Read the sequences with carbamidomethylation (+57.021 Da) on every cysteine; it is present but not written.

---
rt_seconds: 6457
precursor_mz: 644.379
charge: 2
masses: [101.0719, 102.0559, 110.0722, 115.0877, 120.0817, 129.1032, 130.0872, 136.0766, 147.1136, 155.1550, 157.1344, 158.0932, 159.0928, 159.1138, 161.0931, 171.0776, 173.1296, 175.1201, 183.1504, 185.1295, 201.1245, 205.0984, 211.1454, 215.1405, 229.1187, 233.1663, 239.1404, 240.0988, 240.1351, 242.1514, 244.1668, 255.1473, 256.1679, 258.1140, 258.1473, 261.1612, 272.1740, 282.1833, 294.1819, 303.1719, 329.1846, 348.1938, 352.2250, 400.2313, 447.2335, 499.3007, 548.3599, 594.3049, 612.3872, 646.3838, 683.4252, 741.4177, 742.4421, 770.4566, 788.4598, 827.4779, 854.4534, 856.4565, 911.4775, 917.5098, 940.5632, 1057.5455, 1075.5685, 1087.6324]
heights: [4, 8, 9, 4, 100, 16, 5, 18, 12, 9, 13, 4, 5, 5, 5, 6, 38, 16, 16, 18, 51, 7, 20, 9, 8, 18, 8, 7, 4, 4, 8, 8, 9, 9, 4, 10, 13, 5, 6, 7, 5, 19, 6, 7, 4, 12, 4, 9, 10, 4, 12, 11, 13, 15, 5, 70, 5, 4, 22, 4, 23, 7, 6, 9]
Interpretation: SLFLGSALVQPR
Certainty: 99%
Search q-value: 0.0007; Protein match: Divalent metal ion transporter (SMF3, Q5ACZ8); Species: Candida albicans; Measured neutral mass: 1286.743 Da; Termini: one end was not made by the enzyme; Order not fixed by the main ion series: S1-L2
Peak labels:
mz,ion
175.1201,y1
272.1740,y2
400.2313,y3
499.3007,y4
612.3872,y5
683.4252,y6
770.4566,y7
827.4779,y8
940.5632,y9
1087.6324,y10
201.1245,b2
348.1938,b3
158.0932,y1-NH3
255.1473,y2-NH3
173.1296,a2
157.1344,internal AL-CO
185.1295,internal AL
233.1663,internal LF-CO
240.1351,internal LGS-H2O
258.1473,internal LGS
261.1612,internal LF
329.1846,internal LGSA
101.0719,immonium Q
120.0817,immonium F

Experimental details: The sample was taken from Candida albicans. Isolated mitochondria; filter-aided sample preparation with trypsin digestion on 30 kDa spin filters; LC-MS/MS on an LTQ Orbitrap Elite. Recorded for this sample: material: isolated mitochondria; extract: FASP trypsin digest. The sample was digested using trypsin. Fragmentation by HCD; spectra measured on LTQ Orbitrap Elite.